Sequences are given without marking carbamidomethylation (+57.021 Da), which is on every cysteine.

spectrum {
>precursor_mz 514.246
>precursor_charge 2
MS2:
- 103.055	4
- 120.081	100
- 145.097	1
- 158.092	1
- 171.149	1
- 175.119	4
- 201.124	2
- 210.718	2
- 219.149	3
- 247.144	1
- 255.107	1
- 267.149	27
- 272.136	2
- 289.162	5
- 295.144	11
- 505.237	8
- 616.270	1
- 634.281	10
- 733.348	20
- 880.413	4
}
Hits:
1. FFVESENR (prob. 0.99)
Formula: C46H66N12O15; Intensity explained: 95%; Bond coverage: 6 of 7; Protein's organism: Cupriavidus necator; Measured neutral mass: 1026.477 Da
Annotated peaks: y(1) = 175.12; y(2) = 289.16; y(4) = 505.24; y(5) = 634.28; y(6) = 733.35; y(7) = 880.41; b(2) = 295.14; y(1)-NH3 = 158.09; y(2)-NH3 = 272.14; y(5)-H2O = 616.27; a(2) = 267.15; internal FV-CO = 219.15; internal FV = 247.14; F immonium = 120.08

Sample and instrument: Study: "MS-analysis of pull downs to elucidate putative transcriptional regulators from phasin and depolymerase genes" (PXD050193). Sample: Cupriavidus necator H16. The sample: strain: Re2058/pCB113 (derived from H16); material: promoter pull-down eluate from crude protein extract; medium: mineral salts medium with canola oil and urea; treatment: promoter DNA pull-down. The protein sample was treated with trypsin for digestion. The mass spectrometer was Q Exactive HF. Fragment m/z values are singly charged equivalents where a charge could be assigned, and as recorded otherwise.